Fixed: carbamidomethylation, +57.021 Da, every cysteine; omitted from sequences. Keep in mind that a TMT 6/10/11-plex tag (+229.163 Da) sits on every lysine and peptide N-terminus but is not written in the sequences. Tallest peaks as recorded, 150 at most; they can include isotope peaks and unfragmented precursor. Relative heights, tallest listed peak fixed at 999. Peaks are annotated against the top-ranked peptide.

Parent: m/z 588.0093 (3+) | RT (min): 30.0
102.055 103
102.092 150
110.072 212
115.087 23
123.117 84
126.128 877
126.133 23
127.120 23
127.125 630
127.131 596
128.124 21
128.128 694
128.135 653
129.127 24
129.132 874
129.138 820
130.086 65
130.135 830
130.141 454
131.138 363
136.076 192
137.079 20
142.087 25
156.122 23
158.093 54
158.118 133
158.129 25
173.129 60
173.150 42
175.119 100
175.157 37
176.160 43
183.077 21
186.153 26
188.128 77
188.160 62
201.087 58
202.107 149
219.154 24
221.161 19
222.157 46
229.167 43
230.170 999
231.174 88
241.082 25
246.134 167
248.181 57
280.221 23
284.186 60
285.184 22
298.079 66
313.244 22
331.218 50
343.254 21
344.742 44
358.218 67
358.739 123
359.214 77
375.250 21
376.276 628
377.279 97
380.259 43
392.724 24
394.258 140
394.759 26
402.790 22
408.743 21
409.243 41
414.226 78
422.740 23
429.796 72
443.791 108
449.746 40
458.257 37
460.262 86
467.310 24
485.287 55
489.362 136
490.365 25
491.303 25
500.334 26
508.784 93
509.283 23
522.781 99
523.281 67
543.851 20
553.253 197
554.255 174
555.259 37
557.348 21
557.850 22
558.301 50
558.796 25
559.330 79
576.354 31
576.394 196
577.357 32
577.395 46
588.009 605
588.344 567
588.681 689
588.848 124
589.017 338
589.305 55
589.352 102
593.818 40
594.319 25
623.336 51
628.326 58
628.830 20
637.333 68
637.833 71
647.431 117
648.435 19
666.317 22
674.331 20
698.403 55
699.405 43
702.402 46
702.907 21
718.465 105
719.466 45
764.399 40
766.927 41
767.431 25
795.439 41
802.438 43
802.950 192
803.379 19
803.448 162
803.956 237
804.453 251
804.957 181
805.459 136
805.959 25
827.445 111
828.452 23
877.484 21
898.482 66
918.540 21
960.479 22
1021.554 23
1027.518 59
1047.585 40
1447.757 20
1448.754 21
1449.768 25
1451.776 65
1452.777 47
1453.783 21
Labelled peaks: 376.276 is y1; 489.362 is y2; 576.394 is y3; 647.431 is y4; 718.465 is y5; 918.540 is y7; 1047.585 is y8; 702.402 is y11++; 359.214 is b1; 460.262 is b2; 559.330 is b3; 358.218 is b4++; 422.740 is b5++; 458.257 is b6++; 522.781 is b7++; 558.301 is b8++; 593.818 is b9++; 637.333 is b10++; 698.403 is b4-NH3; 827.445 is b5-NH3; 414.226 is b5-NH3++; 898.482 is b6-NH3; 449.746 is b6-NH3++; 1027.518 is b7-NH3; 628.326 is b10-H2O++; 331.218 is a1; 588.009 is p+++; 102.055 is imm E; 230.170 is intact tag; 126.128 is reporter; 126.133 is reporter; 127.120 is reporter; 127.125 is reporter; 127.131 is reporter; 128.124 is reporter; 128.128 is reporter; 128.135 is reporter; 129.127 is reporter; 129.132 is reporter; 129.138 is reporter; 130.135 is reporter; 130.141 is reporter; 131.138 is reporter; 231.174 is intact tag iso1; 377.279 is y1 iso1; 490.365 is y2 iso1; 523.281 is b7++ iso1; 577.395 is y3 iso1; 588.344 is p+++ iso1; 588.681 is p+++ iso2; 589.017 is p+++ iso3; 594.319 is b9++ iso1; 628.830 is b10-H2O++ iso1; 637.833 is b10++ iso1; 648.435 is y4 iso1; 699.405 is b4-NH3 iso1; 702.907 is y11++ iso1; 719.466 is y5 iso1; 828.452 is b5-NH3 iso1
Proposed sequence: ETVREAEAASIK
Chance of being right: 0.99
Mods: only the fixed ones
Mass error: +1.3 ppm
Bond coverage: 11 of 11
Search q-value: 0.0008
Order taken from the database: none

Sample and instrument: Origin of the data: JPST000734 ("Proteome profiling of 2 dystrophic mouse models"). Source species: Mus musculus. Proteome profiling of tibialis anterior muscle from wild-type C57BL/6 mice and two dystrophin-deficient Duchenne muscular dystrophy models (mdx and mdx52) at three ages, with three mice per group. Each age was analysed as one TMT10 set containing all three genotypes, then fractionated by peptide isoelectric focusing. Recorded for this sample: strain: C57BL/6 background; material: tibialis anterior muscle; health: mixed: healthy and Duchenne muscular dystrophy models; time: 16 weeks of age; multiplexed genotypes: wild type, mdx, mdx52 (3 mice each); fraction: IEF fraction 64. Digestion: trypsin. Setup: Q Exactive, HCD.